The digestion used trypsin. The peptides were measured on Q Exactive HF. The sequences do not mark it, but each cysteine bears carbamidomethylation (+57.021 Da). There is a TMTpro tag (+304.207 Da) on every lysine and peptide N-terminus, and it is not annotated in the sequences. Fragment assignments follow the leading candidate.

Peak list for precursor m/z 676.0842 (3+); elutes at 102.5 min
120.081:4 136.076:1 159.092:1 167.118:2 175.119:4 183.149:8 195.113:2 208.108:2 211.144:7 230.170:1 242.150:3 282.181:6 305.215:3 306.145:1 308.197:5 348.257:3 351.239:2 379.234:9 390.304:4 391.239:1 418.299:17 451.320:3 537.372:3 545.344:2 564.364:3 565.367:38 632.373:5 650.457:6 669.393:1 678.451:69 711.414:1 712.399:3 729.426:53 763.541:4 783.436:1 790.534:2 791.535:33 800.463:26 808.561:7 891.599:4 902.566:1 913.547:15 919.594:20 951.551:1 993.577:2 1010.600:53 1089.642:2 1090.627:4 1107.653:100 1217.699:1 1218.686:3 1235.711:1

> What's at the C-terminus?
R, that is, arginine.

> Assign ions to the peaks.
m/z 175.119: y1
m/z 545.344: y5
m/z 632.373: y6
m/z 729.426: y7
m/z 800.463: y8
m/z 913.547: y9
m/z 1010.600: y10
m/z 1107.653: y11
m/z 1235.711: y12
m/z 418.299: b1
m/z 565.367: b2
m/z 678.451: b3
m/z 791.535: b4
m/z 919.594: b5
m/z 711.414: y7-18
m/z 712.399: y7-17
m/z 783.436: y8-17
m/z 993.577: y10-17
m/z 1089.642: y11-18
m/z 1090.627: y11-17
m/z 1217.699: y12-18
m/z 1218.686: y12-17
m/z 902.566: b5-17
m/z 390.304: a1
m/z 537.372: a2
m/z 650.457: a3
m/z 763.541: a4
m/z 891.599: a5
m/z 167.118: int PP-28
m/z 183.149: int PL-28
m/z 195.113: int PP
m/z 211.144: int PL
m/z 242.150: int LQ
m/z 282.181: int PLA
m/z 308.197: int PPL
m/z 379.234: int PPLA
m/z 120.081: imm F
m/z 305.215: intact tag

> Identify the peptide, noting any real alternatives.
LFLLQPPLAPSGLSLR
Assignment confidence: near certain, 99%
Alternatives: none

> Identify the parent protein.
Rhomboid domain containing 2 (Rhbdd2, D3ZQG3), residues 63 to 78 (other genes whose proteins hold it: 1).